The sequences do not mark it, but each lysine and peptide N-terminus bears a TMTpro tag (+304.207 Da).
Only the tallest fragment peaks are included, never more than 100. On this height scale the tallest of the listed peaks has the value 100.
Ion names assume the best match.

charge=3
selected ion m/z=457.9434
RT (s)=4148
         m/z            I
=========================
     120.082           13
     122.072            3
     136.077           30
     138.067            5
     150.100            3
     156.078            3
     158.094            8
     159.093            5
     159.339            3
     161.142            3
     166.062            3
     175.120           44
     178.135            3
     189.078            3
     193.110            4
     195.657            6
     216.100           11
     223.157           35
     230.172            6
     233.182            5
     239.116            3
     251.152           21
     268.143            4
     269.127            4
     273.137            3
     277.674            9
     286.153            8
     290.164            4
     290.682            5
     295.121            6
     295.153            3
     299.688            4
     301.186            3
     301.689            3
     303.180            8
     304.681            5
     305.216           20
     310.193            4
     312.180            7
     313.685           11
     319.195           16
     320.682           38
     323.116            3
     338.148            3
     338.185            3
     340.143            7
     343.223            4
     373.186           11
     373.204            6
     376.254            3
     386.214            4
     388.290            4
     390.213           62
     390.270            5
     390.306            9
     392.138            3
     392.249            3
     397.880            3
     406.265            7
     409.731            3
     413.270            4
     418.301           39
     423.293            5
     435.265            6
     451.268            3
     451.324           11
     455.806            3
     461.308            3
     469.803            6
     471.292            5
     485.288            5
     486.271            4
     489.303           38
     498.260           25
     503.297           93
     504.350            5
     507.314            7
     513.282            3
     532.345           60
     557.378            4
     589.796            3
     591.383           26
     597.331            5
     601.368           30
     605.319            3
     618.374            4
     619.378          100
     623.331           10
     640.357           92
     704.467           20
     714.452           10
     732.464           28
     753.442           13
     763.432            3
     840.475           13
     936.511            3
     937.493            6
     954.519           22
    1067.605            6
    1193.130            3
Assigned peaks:
158.094: y1-NH3
175.120: y1
216.100: int SQ
223.157: int IH-CO
251.152: int IH
286.153: y2-NH3
303.180: y2
305.216: tag ion
320.682: y5^2
338.185: int SIH
373.186: y3-NH3
390.213: y3
390.306: a1
418.301: b1
435.265: b5^2
451.268: int SIHI
485.288: y4-H2O
486.271: y4-NH3
503.297: y4
504.350: a2
532.345: b2
591.383: a3
601.368: b3-H2O
619.378: b3
623.331: y5-NH3
640.357: y5
704.467: a4
714.452: b4-H2O
732.464: b4
753.442: y6
840.475: y7
936.511: y8-H2O
937.493: y8-NH3
954.519: y8
Proposed peptides:
- LNSIHISQR: very high, 99%
Precursor mass error: +9.4 ppm
Explained intensity: 69%
Bonds covered: 8 of 8
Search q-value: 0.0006
Protein's organism: Mus musculus
Neutral mass: 1370.808 Da

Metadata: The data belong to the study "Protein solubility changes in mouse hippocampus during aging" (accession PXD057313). The origin of the sample is Mus musculus. Experimental condition: run type: fraction series; material: hippocampus; fraction: 1. Digestion: trypsin. Acquisition: HCD on Orbitrap Exploris 480.